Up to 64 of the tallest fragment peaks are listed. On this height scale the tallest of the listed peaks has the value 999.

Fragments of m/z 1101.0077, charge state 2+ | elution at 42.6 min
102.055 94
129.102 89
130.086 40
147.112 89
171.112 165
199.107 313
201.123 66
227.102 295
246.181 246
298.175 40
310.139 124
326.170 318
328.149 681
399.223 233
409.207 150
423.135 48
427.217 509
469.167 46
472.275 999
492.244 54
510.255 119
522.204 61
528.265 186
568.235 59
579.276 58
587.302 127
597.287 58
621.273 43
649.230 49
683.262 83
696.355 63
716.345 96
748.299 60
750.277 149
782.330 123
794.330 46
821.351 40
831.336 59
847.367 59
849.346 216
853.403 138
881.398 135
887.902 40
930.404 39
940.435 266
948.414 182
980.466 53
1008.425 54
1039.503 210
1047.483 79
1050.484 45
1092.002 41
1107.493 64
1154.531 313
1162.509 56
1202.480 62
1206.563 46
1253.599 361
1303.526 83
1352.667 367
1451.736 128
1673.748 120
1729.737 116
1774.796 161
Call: TPEVTC(+119.00)VVVDVSHEDPEVK
Confidence: high, 90%
Elemental formula: C92H149N23O35S2; Monoisotopic mass: 2200.0028 Da; Precursor mass error: -0.9 ppm; Matched intensity: 88%; Measured neutral mass: 2200.001 Da; Order not shown by the fragments: P16-E17
What each peak is:
immonium E: 102.055
y1-H2O: 129.102
y1-NH3: 130.086
y1: 147.112
a2: 171.112
b2: 199.107
VT internal: 201.123
PE internal: 227.102
y2: 246.181
b3-H2O: 310.139
PEV internal: 326.170
b3: 328.149
a4: 399.223
b4-H2O: 409.207
VTC(+119.00) internal: 423.135
b4: 427.217
SHED internal: 469.167
y4: 472.275
b5-H2O: 510.255
VTC(+119.00)V internal: 522.204
b5: 528.265
y5: 587.302
PEVTC(+119.00) internal: 649.230
y6: 716.345
PEVTC(+119.00)V internal: 748.299
b6: 750.277
a7: 821.351
b7-H2O: 831.336
b7: 849.346
y7: 853.403
y15^2+: 887.902
b8-H2O: 930.404
y8: 940.435
b8: 948.414
y9: 1039.503
b9: 1047.483
y18^2+: 1050.484
parent-H2O^2+: 1092.002
y10: 1154.531
b10: 1162.509
y11: 1253.599
y12: 1352.667
y13: 1451.736
y14: 1673.748
b15: 1729.737
y15: 1774.796

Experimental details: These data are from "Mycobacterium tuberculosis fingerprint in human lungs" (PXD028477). The study's record names Homo sapiens and Mycobacterium tuberculosis H37Rv. Recorded for this sample: material: exhaled breath condensate; extract: total protein, trypsin digest. The sample was digested using trypsin. The spectra were recorded on Q Exactive HF-X.